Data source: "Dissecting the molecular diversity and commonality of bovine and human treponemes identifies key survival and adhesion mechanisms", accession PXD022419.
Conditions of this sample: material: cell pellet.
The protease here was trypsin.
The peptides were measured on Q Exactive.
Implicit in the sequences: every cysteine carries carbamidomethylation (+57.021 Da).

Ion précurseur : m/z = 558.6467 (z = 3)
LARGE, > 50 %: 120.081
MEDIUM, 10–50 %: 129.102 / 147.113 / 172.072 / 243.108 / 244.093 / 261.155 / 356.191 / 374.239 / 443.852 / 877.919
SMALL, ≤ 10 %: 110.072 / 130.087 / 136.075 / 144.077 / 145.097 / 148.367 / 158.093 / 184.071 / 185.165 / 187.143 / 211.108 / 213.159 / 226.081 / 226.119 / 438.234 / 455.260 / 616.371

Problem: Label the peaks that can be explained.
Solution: 147.11 y1 +K, 261.16 y2 +N, 374.24 y3 +L, 616.37 y5 +EI, 172.07 b2 +NG, 243.11 b3 +A, 356.19 b4 +L, 455.26 b5 +V, 129.10 y1-H2O, 130.09 y1-NH3, 226.08 b3-NH3, 438.23 b5-NH3, 144.08 a2, 185.17 internal LV-CO, 213.16 internal LV, 244.09 internal NE, 120.08 immonium F

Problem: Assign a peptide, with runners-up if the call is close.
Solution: NGALVVFTAANEILNK
Posterior probability: 99%

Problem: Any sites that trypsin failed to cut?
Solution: Zero.

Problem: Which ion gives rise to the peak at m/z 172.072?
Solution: Assignment for m/z 172.072: b2, i.e. the first 2 residues (NG), charge 1+.

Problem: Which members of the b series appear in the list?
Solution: b2, b3, b4 and b5.